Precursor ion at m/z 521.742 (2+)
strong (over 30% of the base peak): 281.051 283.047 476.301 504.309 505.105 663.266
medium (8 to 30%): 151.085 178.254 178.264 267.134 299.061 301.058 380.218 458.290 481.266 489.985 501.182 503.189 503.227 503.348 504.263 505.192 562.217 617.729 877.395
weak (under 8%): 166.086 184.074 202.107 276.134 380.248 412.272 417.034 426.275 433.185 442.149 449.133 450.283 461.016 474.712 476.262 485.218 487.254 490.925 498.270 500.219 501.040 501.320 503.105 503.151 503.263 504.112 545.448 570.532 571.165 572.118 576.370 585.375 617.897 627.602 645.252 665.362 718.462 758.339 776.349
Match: DDAM[+15.9949]LTITF, 0.99
Modifications: oxidation on M4 | Formula: C45H71N9O17S | Calculated monoisotopic mass: 1041.4689 Da | Bonds covered: 5 of 8 | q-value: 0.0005 | Measured neutral mass: 1041.469 Da
Labelled peaks:
y1: 166.086
y2: 267.134
y3: 380.218
y4: 481.266
b4: 449.133
b5: 562.217
b6: 663.266
b7: 776.349
b8: 877.395
b6-18: 645.252
b7-18: 758.339

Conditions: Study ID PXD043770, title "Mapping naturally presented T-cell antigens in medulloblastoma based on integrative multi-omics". The biological material was derived from Homo sapiens. Sample details: material: brain tumor tissue; clinical group: medulloblastoma; extract: HLA class I immunoprecipitation (W6/32). A protease was not used on the sample before the peptides were measured. Instrument: Orbitrap Fusion Lumos, CID.